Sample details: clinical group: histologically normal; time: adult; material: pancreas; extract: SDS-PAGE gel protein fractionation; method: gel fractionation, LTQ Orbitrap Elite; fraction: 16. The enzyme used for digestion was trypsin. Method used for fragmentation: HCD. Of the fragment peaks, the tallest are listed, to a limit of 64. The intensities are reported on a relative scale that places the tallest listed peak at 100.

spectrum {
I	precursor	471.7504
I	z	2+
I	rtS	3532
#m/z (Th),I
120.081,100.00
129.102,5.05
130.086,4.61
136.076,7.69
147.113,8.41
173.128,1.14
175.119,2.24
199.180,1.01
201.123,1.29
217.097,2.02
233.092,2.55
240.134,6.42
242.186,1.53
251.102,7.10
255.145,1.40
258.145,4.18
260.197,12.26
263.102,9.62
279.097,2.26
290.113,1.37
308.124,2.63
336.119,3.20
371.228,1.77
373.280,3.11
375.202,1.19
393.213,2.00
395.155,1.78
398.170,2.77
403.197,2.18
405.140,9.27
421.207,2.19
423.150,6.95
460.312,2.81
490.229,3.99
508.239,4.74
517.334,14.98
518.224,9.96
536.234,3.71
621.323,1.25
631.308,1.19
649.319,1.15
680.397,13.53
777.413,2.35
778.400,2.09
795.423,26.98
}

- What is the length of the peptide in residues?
  Number of residues: 8.

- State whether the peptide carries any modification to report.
  Yes, it is modified: deamidation on N2.

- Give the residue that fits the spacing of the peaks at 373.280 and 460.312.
  The residue matching the gap of 87.032 is serine (S), residue mass 87.032.

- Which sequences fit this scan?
  FN(+0.98)YGSIIK (99%)

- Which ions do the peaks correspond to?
  - imm(F), 120.081
- y1-H2O, 129.102
- y1-NH3, 130.086
- imm(Y), 136.076
- y1, 147.113
- int SI-CO, 173.128
- int SI, 201.123
- int GSI-H2O, 240.134
- y2-H2O, 242.186
- int N(+0.98)Y-CO, 251.102
- int GSI, 258.145
- y2, 260.197
- b2, 263.102
- int N(+0.98)Y, 279.097
- int YGS-H2O, 290.113
- int YGS, 308.124
- int N(+0.98)YG, 336.119
- int GSII, 371.228
- y3, 373.280
- a3, 398.170
- int YGSI, 421.207
- int N(+0.98)YGS, 423.150
- y4, 460.312
- y5, 517.334
- y6, 680.397
- y7-H2O, 777.413
- y7-NH3, 778.400
- y7, 795.423

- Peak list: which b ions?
  b2.

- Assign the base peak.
  The ion imm(F) gives the peak at m/z 120.081; it corresponds to the immonium ion of phenylalanine.